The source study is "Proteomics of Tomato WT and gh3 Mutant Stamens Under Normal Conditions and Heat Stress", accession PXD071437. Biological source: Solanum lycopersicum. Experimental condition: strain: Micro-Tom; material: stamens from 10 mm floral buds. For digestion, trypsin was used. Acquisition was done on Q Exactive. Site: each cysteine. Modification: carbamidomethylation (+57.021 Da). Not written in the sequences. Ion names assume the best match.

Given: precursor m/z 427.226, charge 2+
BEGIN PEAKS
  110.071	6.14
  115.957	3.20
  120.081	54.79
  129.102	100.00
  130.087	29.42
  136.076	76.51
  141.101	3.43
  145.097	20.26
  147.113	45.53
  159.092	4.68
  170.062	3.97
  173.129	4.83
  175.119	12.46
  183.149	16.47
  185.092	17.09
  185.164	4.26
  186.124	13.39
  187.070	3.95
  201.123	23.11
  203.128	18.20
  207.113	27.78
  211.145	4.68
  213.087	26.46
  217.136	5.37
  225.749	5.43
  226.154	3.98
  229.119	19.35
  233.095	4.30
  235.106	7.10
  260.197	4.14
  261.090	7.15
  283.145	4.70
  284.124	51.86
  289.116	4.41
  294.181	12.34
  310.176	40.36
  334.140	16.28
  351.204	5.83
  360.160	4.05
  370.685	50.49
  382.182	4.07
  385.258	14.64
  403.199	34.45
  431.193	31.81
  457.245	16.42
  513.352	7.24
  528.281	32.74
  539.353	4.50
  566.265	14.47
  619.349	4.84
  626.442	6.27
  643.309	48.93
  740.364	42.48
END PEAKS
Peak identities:
y(1) +K 147.113
y(2) +Y 310.176
y(3) +F 457.245
y(4) +A 528.281
y(5) +D 643.309
y(6) +P 740.364
y(6)²⁺ 370.685
b(2) +IP 211.145
y(1)-H2O 129.102
y(1)-NH3 130.087
a(2) 183.149
PD-CO internal 185.092
DA internal 187.070
PD internal 213.087
PDA internal 284.124
DAF internal 334.140
PDAF internal 431.193
imm. F 120.081
imm. Y 136.076
Ranked matches:
1. IPDAFYK | 99%
Modified residues: none
Elemental formula: C42H60N8O11
Intensity explained: 69%
Backbone bonds with an ion: 6 of 6
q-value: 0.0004
From protein: Leucine-rich repeat-containing N-terminal plant-type domain-containing protein (LOC101244105, A0A3Q7EB89)
Residues: 289-295
Order not shown by the fragments: none